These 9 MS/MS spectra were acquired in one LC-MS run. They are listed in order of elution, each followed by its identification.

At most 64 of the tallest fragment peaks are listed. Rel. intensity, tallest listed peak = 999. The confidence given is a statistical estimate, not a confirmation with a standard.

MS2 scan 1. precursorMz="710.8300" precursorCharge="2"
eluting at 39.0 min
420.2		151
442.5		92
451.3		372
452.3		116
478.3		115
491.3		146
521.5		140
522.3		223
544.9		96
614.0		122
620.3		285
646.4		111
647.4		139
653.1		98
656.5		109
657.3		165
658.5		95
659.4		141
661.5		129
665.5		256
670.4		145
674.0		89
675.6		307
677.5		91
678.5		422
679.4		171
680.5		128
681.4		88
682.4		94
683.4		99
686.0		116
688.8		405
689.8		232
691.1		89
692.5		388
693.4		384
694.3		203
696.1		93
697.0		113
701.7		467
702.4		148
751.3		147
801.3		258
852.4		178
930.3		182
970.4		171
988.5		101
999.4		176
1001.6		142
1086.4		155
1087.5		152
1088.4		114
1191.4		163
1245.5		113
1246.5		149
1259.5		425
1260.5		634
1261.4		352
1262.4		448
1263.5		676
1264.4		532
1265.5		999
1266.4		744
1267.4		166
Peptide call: [TMTpro]-GEEMTFSC[Carbamidomethyl]R
P(correct): 0.90
Calculated mass: 1419.6447 Da; Matched intensity: 16%; Observed mass: 1419.645 Da
Labelled peaks:
420.2		151 ?
442.5		92 ?
451.3		372 ?
452.3		116 ?
478.3		115 ?
491.3		146 b2
521.5		140 ?
522.3		223 ?
544.9		96 ?
614.0		122 ?
620.3		285 b3
646.4		111 ?
647.4		139 ?
653.1		98 ?
656.5		109 ?
657.3		165 ?
658.5		95 ?
659.4		141 ?
661.5		129 ?
665.5		256 ?
670.4		145 y5
674.0		89 ?
675.6		307 ?
677.5		91 ?
678.5		422 ?
679.4		171 ?
680.5		128 ?
681.4		88 ?
682.4		94 ?
683.4		99 ?
686.0		116 ?
688.8		405 ?
689.8		232 ?
691.1		89 ?
692.5		388 ?
693.4		384 ?
694.3		203 ?
696.1		93 ?
697.0		113 ?
701.7		467 precursor-H2O^2
702.4		148 ?
751.3		147 b4
801.3		258 y6
852.4		178 b5
930.3		182 y7
970.4		171 ?
988.5		101 ?
999.4		176 b6
1001.6		142 ?
1086.4		155 b7
1087.5		152 ?
1088.4		114 ?
1191.4		163 ?
1245.5		113 ?
1246.5		149 b8
1259.5		425 ?
1260.5		634 ?
1261.4		352 ?
1262.4		448 ?
1263.5		676 ?
1264.4		532 ?
1265.5		999 ?
1266.4		744 ?
1267.4		166 ?

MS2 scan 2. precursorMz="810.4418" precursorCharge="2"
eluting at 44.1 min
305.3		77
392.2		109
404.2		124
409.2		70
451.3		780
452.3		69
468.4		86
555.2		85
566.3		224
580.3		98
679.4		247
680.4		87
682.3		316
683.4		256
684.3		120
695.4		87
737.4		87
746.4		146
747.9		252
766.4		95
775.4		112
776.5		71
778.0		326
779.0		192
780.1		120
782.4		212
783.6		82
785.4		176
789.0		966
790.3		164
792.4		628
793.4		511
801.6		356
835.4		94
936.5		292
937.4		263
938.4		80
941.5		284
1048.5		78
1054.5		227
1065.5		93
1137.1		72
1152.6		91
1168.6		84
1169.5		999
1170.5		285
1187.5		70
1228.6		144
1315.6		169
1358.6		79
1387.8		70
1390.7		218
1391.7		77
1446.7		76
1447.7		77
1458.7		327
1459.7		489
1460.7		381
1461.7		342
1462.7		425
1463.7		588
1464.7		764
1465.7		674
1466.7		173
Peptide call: [TMTpro]-SYQEELDK[TMTpro]
P(correct): 0.98
Calculated mass: 1618.8699 Da; Matched intensity: 32%; Observed mass: 1618.869 Da
Labelled peaks:
305.3		77 ?
392.2		109 b1
404.2		124 ?
409.2		70 ?
451.3		780 y1
452.3		69 y1 isotope
468.4		86 ?
555.2		85 b2
566.3		224 y2
580.3		98 ?
679.4		247 y3
680.4		87 y3 isotope
682.3		316 ?
683.4		256 b3
684.3		120 b3 isotope
695.4		87 ?
737.4		87 ?
746.4		146 ?
747.9		252 ?
766.4		95 ?
775.4		112 ?
776.5		71 ?
778.0		326 ?
779.0		192 ?
780.1		120 ?
782.4		212 ?
783.6		82 ?
785.4		176 ?
789.0		966 ?
790.3		164 ?
792.4		628 ?
793.4		511 ?
801.6		356 precursor-H2O^2
835.4		94 ?
936.5		292 ?
937.4		263 y5
938.4		80 y5 isotope
941.5		284 b5
1048.5		78 y6-NH3
1054.5		227 b6
1065.5		93 y6
1137.1		72 ?
1152.6		91 b7-NH3
1168.6		84 ?
1169.5		999 b7
1170.5		285 b7 isotope
1187.5		70 ?
1228.6		144 y7
1315.6		169 ?
1358.6		79 ?
1387.8		70 ?
1390.7		218 ?
1391.7		77 ?
1446.7		76 ?
1447.7		77 ?
1458.7		327 ?
1459.7		489 ?
1460.7		381 ?
1461.7		342 ?
1462.7		425 ?
1463.7		588 ?
1464.7		764 ?
1465.7		674 ?
1466.7		173 ?

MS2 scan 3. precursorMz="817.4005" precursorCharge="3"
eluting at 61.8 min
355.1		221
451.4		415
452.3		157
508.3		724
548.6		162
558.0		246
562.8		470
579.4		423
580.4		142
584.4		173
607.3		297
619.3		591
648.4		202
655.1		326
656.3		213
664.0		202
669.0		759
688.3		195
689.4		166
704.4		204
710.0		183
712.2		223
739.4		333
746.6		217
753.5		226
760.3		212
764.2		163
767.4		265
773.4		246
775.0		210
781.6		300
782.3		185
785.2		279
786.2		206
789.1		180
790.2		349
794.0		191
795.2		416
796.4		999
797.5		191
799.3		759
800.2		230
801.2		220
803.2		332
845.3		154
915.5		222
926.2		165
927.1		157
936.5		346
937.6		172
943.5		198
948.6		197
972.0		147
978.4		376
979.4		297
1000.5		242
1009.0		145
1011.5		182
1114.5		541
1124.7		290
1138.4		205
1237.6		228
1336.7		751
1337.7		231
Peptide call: [TMTpro]-SEEDDMILVSC[Carbamidomethyl]QC[Carbamidomethyl]AGK[TMTpro]
P(correct): 0.99
Calculated mass: 2449.1784 Da; Matched intensity: 37%; Observed mass: 2449.180 Da
Labelled peaks:
355.1		221 ?
451.4		415 y1
452.3		157 y1 isotope
508.3		724 y2
548.6		162 ?
558.0		246 y7^2
562.8		470 ?
579.4		423 y3
580.4		142 y3 isotope
584.4		173 ?
607.3		297 y8^2
619.3		591 b8^2
648.4		202 ?
655.1		326 ?
656.3		213 ?
664.0		202 y9^2
669.0		759 b9^2
688.3		195 ?
689.4		166 ?
704.4		204 ?
710.0		183 ?
712.2		223 ?
739.4		333 y4
746.6		217 ?
753.5		226 ?
760.3		212 ?
764.2		163 ?
767.4		265 ?
773.4		246 ?
775.0		210 ?
781.6		300 ?
782.3		185 ?
785.2		279 ?
786.2		206 ?
789.1		180 ?
790.2		349 ?
794.0		191 ?
795.2		416 ?
796.4		999 ?
797.5		191 ?
799.3		759 ?
800.2		230 ?
801.2		220 ?
803.2		332 ?
845.3		154 ?
915.5		222 ?
926.2		165 ?
927.1		157 ?
936.5		346 b13^2
937.6		172 ?
943.5		198 ?
948.6		197 ?
972.0		147 b14^2
978.4		376 ?
979.4		297 ?
1000.5		242 b15^2
1009.0		145 ?
1011.5		182 b6
1114.5		541 y7
1124.7		290 ?
1138.4		205 ?
1237.6		228 b8
1336.7		751 b9
1337.7		231 b9 isotope

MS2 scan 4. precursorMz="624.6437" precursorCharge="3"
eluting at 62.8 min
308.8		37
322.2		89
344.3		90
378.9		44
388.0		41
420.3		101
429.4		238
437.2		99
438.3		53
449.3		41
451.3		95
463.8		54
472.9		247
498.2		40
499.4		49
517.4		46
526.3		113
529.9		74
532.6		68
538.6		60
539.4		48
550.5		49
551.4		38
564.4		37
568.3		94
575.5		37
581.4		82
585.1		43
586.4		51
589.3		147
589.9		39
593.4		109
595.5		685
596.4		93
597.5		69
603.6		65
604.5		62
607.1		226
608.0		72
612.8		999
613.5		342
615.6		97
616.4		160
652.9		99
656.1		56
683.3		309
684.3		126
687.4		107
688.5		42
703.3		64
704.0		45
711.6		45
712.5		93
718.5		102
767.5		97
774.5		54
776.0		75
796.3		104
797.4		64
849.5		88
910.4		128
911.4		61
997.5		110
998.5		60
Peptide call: [TMTpro]-DPVASTSNLDMDFR
P(correct): 0.99
Calculated mass: 1870.9056 Da; Matched intensity: 45%; Observed mass: 1870.909 Da
Labelled peaks:
308.8		37 ?
322.2		89 y2
344.3		90 b4^2
378.9		44 ?
388.0		41 ?
420.3		101 b1
429.4		238 ?
437.2		99 y3
438.3		53 ?
449.3		41 ?
451.3		95 ?
463.8		54 ?
472.9		247 b7-H2O^2
498.2		40 ?
499.4		49 ?
517.4		46 b2
526.3		113 ?
529.9		74 ?
532.6		68 ?
538.6		60 ?
539.4		48 ?
550.5		49 ?
551.4		38 ?
564.4		37 ?
568.3		94 y4
575.5		37 ?
581.4		82 ?
585.1		43 ?
586.4		51 ?
589.3		147 ?
589.9		39 ?
593.4		109 y10^2
595.5		685 b9^2
596.4		93 ?
597.5		69 ?
603.6		65 ?
604.5		62 ?
607.1		226 ?
608.0		72 ?
612.8		999 ?
613.5		342 ?
615.6		97 ?
616.4		160 b3
652.9		99 b10^2
656.1		56 ?
683.3		309 y5
684.3		126 y5 isotope
687.4		107 b4
688.5		42 b4 isotope
703.3		64 ?
704.0		45 ?
711.6		45 ?
712.5		93 ?
718.5		102 b11^2
767.5		97 ?
774.5		54 b5
776.0		75 b12^2
796.3		104 y6
797.4		64 y6 isotope
849.5		88 b13^2
910.4		128 y7
911.4		61 y7 isotope
997.5		110 y8
998.5		60 y8 isotope

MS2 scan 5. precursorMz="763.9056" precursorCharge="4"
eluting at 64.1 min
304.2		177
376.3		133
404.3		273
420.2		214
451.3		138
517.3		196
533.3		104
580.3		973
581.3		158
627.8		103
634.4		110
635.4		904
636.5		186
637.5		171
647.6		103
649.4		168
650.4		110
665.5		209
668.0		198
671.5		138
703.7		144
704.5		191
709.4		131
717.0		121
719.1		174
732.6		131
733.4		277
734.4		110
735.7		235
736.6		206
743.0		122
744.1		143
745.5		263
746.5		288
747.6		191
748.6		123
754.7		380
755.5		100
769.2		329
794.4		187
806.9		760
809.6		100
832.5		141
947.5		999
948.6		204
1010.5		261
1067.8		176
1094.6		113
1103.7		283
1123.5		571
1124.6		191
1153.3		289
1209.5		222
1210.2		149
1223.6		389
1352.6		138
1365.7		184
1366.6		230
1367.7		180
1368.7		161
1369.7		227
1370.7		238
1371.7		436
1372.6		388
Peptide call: [TMTpro]-REEGPAETVGSEASDTVEGVLPSK[TMTpro]
P(correct): 0.90
Calculated mass: 3051.5857 Da; Matched intensity: 18%; Observed mass: 3051.593 Da
Labelled peaks:
304.2		177 ?
376.3		133 ?
404.3		273 ?
420.2		214 ?
451.3		138 y1
517.3		196 y7^2
533.3		104 ?
580.3		973 ?
581.3		158 ?
627.8		103 ?
634.4		110 ?
635.4		904 y3
636.5		186 y3 isotope
637.5		171 ?
647.6		103 ?
649.4		168 ?
650.4		110 ?
665.5		209 ?
668.0		198 ?
671.5		138 ?
703.7		144 ?
704.5		191 ?
709.4		131 b11^2
717.0		121 ?
719.1		174 ?
732.6		131 ?
733.4		277 ?
734.4		110 ?
735.7		235 ?
736.6		206 ?
743.0		122 ?
744.1		143 ?
745.5		263 ?
746.5		288 ?
747.6		191 ?
748.6		123 ?
754.7		380 ?
755.5		100 ?
769.2		329 ?
794.4		187 ?
806.9		760 ?
809.6		100 b13^2 or y13-H2O^2
832.5		141 ?
947.5		999 ?
948.6		204 ?
1010.5		261 b17^2
1067.8		176 ?
1094.6		113 b19-H2O^2
1103.7		283 b19^2
1123.5		571 ?
1124.6		191 ?
1153.3		289 b20^2
1209.5		222 b21^2
1210.2		149 ?
1223.6		389 ?
1352.6		138 ?
1365.7		184 ?
1366.6		230 ?
1367.7		180 ?
1368.7		161 ?
1369.7		227 ?
1370.7		238 ?
1371.7		436 ?
1372.6		388 ?

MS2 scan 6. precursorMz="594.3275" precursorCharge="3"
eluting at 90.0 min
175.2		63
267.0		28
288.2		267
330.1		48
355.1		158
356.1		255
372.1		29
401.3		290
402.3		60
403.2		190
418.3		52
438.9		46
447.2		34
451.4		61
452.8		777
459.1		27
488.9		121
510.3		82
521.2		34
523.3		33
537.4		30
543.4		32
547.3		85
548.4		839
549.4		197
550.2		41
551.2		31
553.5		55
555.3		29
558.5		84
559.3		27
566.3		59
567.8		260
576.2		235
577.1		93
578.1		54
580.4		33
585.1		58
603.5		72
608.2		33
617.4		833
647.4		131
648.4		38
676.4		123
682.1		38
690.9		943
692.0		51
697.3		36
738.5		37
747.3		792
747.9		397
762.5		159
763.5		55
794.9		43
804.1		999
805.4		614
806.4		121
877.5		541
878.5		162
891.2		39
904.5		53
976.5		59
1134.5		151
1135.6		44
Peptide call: [TMTpro]-LEEEVDDVFLIR
P(correct): 0.99
Calculated mass: 1779.9579 Da; Matched intensity: 80%; Observed mass: 1779.961 Da
Labelled peaks:
175.2		63 y1
267.0		28 ?
288.2		267 y2
330.1		48 ?
355.1		158 ?
356.1		255 ?
372.1		29 ?
401.3		290 y3
402.3		60 y3 isotope
403.2		190 b4^2
418.3		52 b1
438.9		46 ?
447.2		34 ?
451.4		61 ?
452.8		777 b5^2
459.1		27 ?
488.9		121 y8^2
510.3		82 b6^2
521.2		34 ?
523.3		33 ?
537.4		30 ?
543.4		32 ?
547.3		85 b2
548.4		839 y4
549.4		197 y4 isotope
550.2		41 ?
551.2		31 ?
553.5		55 y9^2
555.3		29 ?
558.5		84 ?
559.3		27 ?
566.3		59 ?
567.8		260 b7^2
576.2		235 ?
577.1		93 ?
578.1		54 ?
580.4		33 ?
585.1		58 ?
603.5		72 ?
608.2		33 ?
617.4		833 b8^2
647.4		131 y5
648.4		38 ?
676.4		123 b3
682.1		38 ?
690.9		943 b9^2
692.0		51 ?
697.3		36 ?
738.5		37 b10-H2O^2
747.3		792 b10^2
747.9		397 ?
762.5		159 y6
763.5		55 y6 isotope
794.9		43 b11-H2O^2
804.1		999 b11^2
805.4		614 b4
806.4		121 b4 isotope
877.5		541 y7
878.5		162 y7 isotope
891.2		39 ?
904.5		53 b5
976.5		59 y8
1134.5		151 b7
1135.6		44 b7 isotope

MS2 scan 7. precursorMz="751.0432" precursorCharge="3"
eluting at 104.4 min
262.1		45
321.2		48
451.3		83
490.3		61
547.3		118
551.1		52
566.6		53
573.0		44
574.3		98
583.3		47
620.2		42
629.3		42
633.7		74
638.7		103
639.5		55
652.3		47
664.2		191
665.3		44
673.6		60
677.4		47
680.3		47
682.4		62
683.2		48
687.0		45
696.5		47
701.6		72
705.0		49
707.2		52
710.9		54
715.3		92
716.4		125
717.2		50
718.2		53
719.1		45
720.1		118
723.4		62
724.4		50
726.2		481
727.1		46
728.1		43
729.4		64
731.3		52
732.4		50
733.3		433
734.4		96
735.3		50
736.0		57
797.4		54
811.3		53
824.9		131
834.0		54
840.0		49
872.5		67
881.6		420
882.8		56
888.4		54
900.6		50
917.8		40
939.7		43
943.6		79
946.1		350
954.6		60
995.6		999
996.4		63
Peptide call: [TMTpro]-ELPADLGM[Oxidation]ESGDLIEVWG
P(correct): 0.90
Calculated mass: 2250.1051 Da; Matched intensity: 42%; Observed mass: 2250.108 Da
Labelled peaks:
262.1		45 y2
321.2		48 ?
451.3		83 ?
490.3		61 y4
547.3		118 b2
551.1		52 ?
566.6		53 ?
573.0		44 ?
574.3		98 b8^2
583.3		47 ?
620.2		42 ?
629.3		42 ?
633.7		74 ?
638.7		103 b9^2
639.5		55 ?
652.3		47 ?
664.2		191 ?
665.3		44 ?
673.6		60 ?
677.4		47 ?
680.3		47 ?
682.4		62 ?
683.2		48 ?
687.0		45 ?
696.5		47 ?
701.6		72 ?
705.0		49 ?
707.2		52 ?
710.9		54 ?
715.3		92 b4
716.4		125 y6
717.2		50 ?
718.2		53 ?
719.1		45 ?
720.1		118 ?
723.4		62 ?
724.4		50 ?
726.2		481 ?
727.1		46 ?
728.1		43 ?
729.4		64 ?
731.3		52 ?
732.4		50 ?
733.3		433 ?
734.4		96 ?
735.3		50 ?
736.0		57 ?
797.4		54 ?
811.3		53 ?
824.9		131 b13^2
834.0		54 ?
840.0		49 ?
872.5		67 ?
881.6		420 b14^2
882.8		56 ?
888.4		54 y8
900.6		50 ?
917.8		40 ?
939.7		43 ?
943.6		79 b6
946.1		350 b15^2
954.6		60 ?
995.6		999 b16^2
996.4		63 ?

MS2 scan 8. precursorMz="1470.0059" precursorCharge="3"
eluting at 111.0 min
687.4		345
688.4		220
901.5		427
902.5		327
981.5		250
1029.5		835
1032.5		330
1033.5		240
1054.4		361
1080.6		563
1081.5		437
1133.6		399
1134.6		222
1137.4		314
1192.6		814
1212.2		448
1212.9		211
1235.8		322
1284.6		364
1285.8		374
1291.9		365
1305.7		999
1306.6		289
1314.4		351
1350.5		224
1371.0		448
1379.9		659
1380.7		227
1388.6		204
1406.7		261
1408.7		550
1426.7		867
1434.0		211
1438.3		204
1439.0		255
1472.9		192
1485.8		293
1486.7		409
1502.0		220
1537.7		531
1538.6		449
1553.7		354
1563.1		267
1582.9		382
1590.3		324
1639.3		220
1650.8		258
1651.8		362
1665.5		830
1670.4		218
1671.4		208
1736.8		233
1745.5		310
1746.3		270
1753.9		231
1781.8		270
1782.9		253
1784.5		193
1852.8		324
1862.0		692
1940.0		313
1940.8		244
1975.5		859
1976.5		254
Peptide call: [TMTpro]-EQC[Carbamidomethyl]DGSVGFGGSPDELGETTLDAMIMDGTTMDVGAVGDLR
P(correct): 0.90
Calculated mass: 4406.9823 Da; Matched intensity: 42%; Observed mass: 4406.996 Da
Labelled peaks:
687.4		345 y7
688.4		220 ?
901.5		427 y9
902.5		327 ?
981.5		250 b6
1029.5		835 ?
1032.5		330 y10
1033.5		240 y10 isotope
1054.4		361 ?
1080.6		563 b7
1081.5		437 b7 isotope
1133.6		399 y11
1134.6		222 y11 isotope
1137.4		314 ?
1192.6		814 ?
1212.2		448 b21-H2O^2
1212.9		211 ?
1235.8		322 ?
1284.6		364 b9
1285.8		374 ?
1291.9		365 y25^2
1305.7		999 ?
1306.6		289 ?
1314.4		351 b23^2
1350.5		224 ?
1371.0		448 ?
1379.9		659 b24^2
1380.7		227 ?
1388.6		204 y14-H2O
1406.7		261 y14
1408.7		550 ?
1426.7		867 ?
1434.0		211 ?
1438.3		204 ?
1439.0		255 ?
1472.9		192 ?
1485.8		293 b12
1486.7		409 ?
1502.0		220 b26^2
1537.7		531 y15
1538.6		449 y15 isotope
1553.7		354 ?
1563.1		267 y31^2
1582.9		382 b13
1590.3		324 ?
1639.3		220 ?
1650.8		258 y16
1651.8		362 ?
1665.5		830 ?
1670.4		218 ?
1671.4		208 ?
1736.8		233 ?
1745.5		310 b31-H2O^2
1746.3		270 ?
1753.9		231 ?
1781.8		270 y17
1782.9		253 y17 isotope
1784.5		193 ?
1852.8		324 y18
1862.0		692 ?
1940.0		313 b16
1940.8		244 b16 isotope
1975.5		859 ?
1976.5		254 ?

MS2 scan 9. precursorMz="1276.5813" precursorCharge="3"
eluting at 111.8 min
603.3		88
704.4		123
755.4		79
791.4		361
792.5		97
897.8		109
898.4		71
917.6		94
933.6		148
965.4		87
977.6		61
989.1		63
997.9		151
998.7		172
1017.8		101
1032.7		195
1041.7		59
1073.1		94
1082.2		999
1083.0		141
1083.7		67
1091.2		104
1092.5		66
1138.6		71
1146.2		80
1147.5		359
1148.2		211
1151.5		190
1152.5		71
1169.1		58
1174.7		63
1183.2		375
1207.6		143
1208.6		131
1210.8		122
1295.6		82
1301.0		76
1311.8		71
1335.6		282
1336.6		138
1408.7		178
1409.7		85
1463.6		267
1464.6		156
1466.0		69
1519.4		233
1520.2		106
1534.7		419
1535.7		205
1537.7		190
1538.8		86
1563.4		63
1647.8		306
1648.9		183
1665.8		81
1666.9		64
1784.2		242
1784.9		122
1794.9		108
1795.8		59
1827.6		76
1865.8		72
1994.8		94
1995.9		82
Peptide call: [TMTpro]-WDDEDWGSLEQEAESVLAQQDDWSTGGQVSR
P(correct): 0.99
Calculated mass: 3826.7155 Da; Matched intensity: 81%; Observed mass: 3826.722 Da
Labelled peaks:
603.3		88 y6
704.4		123 y7
755.4		79 ?
791.4		361 y8
792.5		97 y8 isotope
897.8		109 ?
898.4		71 ?
917.6		94 y17^2
933.6		148 b13^2
965.4		87 b5
977.6		61 y9
989.1		63 ?
997.9		151 ?
998.7		172 ?
1017.8		101 y19^2
1032.7		195 b15-H2O^2
1041.7		59 b15^2
1073.1		94 y20-H2O^2
1082.2		999 y20^2
1083.0		141 ?
1083.7		67 ?
1091.2		104 b16^2
1092.5		66 y10
1138.6		71 b17-H2O^2
1146.2		80 y21^2
1147.5		359 b17^2
1148.2		211 ?
1151.5		190 b6
1152.5		71 b6 isotope
1169.1		58 ?
1174.7		63 ?
1183.2		375 b18^2
1207.6		143 y11
1208.6		131 ?
1210.8		122 y22^2
1295.6		82 b8
1301.0		76 ?
1311.8		71 ?
1335.6		282 y12
1336.6		138 y12 isotope
1408.7		178 b9
1409.7		85 b9 isotope
1463.6		267 y13
1464.6		156 y13 isotope
1466.0		69 ?
1519.4		233 b23^2
1520.2		106 ?
1534.7		419 y14
1535.7		205 y14 isotope
1537.7		190 b10
1538.8		86 b10 isotope
1563.4		63 ?
1647.8		306 y15
1648.9		183 y15 isotope
1665.8		81 b11
1666.9		64 b11 isotope
1784.2		242 b29^2
1784.9		122 ?
1794.9		108 b12
1795.8		59 b12 isotope
1827.6		76 b30^2
1865.8		72 b13
1994.8		94 b14
1995.9		82 b14 isotope

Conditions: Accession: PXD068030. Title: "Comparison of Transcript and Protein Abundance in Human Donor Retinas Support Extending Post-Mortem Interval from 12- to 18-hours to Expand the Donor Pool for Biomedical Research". The sample comes from Homo sapiens. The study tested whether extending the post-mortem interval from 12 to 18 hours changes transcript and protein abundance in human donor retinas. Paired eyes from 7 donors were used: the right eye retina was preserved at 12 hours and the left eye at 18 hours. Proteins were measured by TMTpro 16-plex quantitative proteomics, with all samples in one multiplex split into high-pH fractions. Recorded for this sample: material: retina (macular punch inferior to fovea); mixed in multiplex: post-mortem interval 12 h and 18 h, 7 donors; fraction: high pH fraction 20% acetonitrile. enzyme=trypsin. Fragmentation was carried out by CID, with Orbitrap Eclipse as the instrument. Low-resolution MS/MS; allow 0.5 m/z on fragment masses.